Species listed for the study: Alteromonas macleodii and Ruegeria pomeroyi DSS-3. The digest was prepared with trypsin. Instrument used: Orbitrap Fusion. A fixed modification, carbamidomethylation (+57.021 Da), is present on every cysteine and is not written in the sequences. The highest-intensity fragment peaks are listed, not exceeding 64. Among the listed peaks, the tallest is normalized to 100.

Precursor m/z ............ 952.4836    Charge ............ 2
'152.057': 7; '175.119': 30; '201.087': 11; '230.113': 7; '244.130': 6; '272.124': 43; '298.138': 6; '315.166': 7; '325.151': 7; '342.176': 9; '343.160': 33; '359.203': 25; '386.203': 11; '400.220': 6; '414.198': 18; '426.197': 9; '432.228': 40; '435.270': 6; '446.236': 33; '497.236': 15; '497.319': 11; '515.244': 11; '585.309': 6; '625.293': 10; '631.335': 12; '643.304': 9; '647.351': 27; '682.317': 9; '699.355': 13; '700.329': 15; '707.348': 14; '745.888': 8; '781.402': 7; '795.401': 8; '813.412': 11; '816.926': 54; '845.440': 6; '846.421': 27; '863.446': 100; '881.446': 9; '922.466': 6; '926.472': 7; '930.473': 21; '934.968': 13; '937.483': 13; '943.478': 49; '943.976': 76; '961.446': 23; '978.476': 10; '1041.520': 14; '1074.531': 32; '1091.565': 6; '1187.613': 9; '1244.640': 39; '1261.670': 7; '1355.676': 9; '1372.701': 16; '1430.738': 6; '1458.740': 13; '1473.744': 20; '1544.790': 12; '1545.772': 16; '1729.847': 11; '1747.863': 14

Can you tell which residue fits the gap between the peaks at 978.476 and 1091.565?
Observed difference: 113.089. Matching residue: leucine or isoleucine (L/I). Residue mass: 113.084.

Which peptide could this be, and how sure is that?
  AAEAATQGILDFNRSPSR: 99%

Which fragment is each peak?
175.119 y1; 359.203 y3; 446.236 y4; 863.446 y7; 978.476 y8; 1091.565 y9; 1261.670 y11; 631.335 y11++; 745.888 y13++; 781.402 y14++; 816.926 y15++; 881.446 y16++; 272.124 b3; 343.160 b4; 414.198 b5; 515.244 b6; 643.304 b7; 700.329 b8; 813.412 b9; 1041.520 b11; 1458.740 b14; 1545.772 b15; 1729.847 b17; 342.176 y3-NH3; 585.309 y5-NH3; 699.355 y6-NH3; 845.440 y7-H2O; 846.421 y7-NH3; 961.446 y8-NH3; 1074.531 y9-NH3; 1187.613 y10-NH3; 1244.640 y11-NH3; 1372.701 y12-NH3; 1473.744 y13-NH3; 1544.790 y14-NH3; 325.151 b4-H2O; 497.236 b6-H2O; 625.293 b7-H2O; 682.317 b8-H2O; 795.401 b9-H2O; 244.130 a3; 315.166 a4; 386.203 a5; 1430.738 a14; 943.478 parent-H2O++; 943.976 parent-NH3++; 201.087 internal AE; 230.113 internal TQ; 400.220 internal TQGI

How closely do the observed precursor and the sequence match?
Theory gives m/z 952.4847; the error is then -1.1 ppm.

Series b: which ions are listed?
b3, b4, b5, b6, b7, b8, b9, b11, b14, b15 and b17.